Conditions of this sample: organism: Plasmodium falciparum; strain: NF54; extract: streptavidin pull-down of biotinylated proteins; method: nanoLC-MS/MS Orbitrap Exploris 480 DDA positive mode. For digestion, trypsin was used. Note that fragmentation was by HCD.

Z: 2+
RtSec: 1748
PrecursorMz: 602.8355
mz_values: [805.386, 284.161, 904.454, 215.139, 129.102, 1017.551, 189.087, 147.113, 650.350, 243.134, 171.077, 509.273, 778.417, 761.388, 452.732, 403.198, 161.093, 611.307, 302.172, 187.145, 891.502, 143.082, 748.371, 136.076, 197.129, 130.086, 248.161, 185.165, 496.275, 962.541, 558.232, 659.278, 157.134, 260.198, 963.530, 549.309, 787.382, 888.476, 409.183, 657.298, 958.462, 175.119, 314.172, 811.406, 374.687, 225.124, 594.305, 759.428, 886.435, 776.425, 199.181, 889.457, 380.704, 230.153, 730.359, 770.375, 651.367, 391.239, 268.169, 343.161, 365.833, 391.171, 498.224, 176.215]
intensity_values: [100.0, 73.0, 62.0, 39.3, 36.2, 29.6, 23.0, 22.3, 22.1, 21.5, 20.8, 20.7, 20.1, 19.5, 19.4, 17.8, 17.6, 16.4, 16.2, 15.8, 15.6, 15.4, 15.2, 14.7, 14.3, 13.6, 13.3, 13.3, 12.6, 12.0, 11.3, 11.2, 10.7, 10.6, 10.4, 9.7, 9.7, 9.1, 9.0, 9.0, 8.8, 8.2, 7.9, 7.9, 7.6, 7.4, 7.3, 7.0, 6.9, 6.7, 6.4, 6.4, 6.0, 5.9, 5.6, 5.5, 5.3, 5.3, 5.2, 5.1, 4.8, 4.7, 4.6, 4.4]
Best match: ELALQTSAMIK, probability 99%
Chemical formula: C52H93N13O17S
Calculated monoisotopic mass: 1203.6533 Da
Mass error: +2.6 ppm
Explained intensity: 27%
Cleavages seen: 8 of 10
Precursor neutral mass: 1203.656 Da
Order taken from the database: E1-L2, S7-A8
Peak identities: 147.113 [y1]; 260.198 [y2]; 391.239 [y3]; 549.309 [y5]; 650.350 [y6]; 778.417 [y7]; 891.502 [y8]; 962.541 [y9]; 243.134 [b2]; 314.172 [b3]; 129.102 [y1-H2O]; 130.086 [y1-NH3]; 761.388 [y7-NH3]; 380.704 [y7-H2O²⁺]; 225.124 [b2-H2O]; 215.139 [a2]
Further peaks fit a co-eluting peptide: STLVGHDTFTK [z=2] - 189.087 [b2]; 248.161 [y2]; 302.172 [b3]; 496.275 [y4]; 611.307 [y5]; 805.386 [y7]; 904.454 [y8]; 958.462 [b9]